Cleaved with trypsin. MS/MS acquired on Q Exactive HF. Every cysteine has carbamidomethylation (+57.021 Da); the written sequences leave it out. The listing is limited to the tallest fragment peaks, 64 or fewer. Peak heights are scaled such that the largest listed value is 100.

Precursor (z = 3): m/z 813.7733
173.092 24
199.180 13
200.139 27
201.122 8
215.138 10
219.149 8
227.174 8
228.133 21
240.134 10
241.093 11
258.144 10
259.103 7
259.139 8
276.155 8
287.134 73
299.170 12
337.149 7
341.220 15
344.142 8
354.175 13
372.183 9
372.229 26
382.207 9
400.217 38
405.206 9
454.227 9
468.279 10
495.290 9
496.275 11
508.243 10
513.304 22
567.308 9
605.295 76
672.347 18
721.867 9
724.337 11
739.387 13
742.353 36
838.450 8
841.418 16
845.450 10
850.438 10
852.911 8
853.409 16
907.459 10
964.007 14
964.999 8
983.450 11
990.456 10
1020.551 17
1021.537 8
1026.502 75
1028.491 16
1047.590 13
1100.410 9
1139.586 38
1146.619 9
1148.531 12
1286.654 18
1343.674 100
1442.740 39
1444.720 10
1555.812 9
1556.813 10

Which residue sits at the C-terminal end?
It is lysine (K).

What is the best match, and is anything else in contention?
1. TANILLNGSLVGFIGQVHPTMEK	high

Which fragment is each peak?
173.092 b2; 199.180 int IL-CO; 200.139 int NI-CO; 201.122 int SL; 227.174 int IL; 228.133 int NI; 241.093 int NGS-H2O; 258.144 y2-H2O; 259.103 int NGS; 259.139 a3; 276.155 y2; 287.134 b3; 299.170 int ANI; 341.220 int NIL; 382.207 b4-H2O; 400.217 b4; 495.290 b5-H2O; 496.275 b5-NH3; 508.243 y4; 513.304 b5; 605.295 y5; 672.347 y12^2+; 721.867 y13^2+; 724.337 y6-H2O; 742.353 y6; 841.418 y7; 850.438 y16^2+; 907.459 y17^2+; 964.007 y18^2+; 1020.551 y19^2+; 1026.502 y9; 1139.586 y10; 1286.654 y11; 1343.674 y12; 1442.740 y13; 1555.812 y14; 1556.813 y14 iso1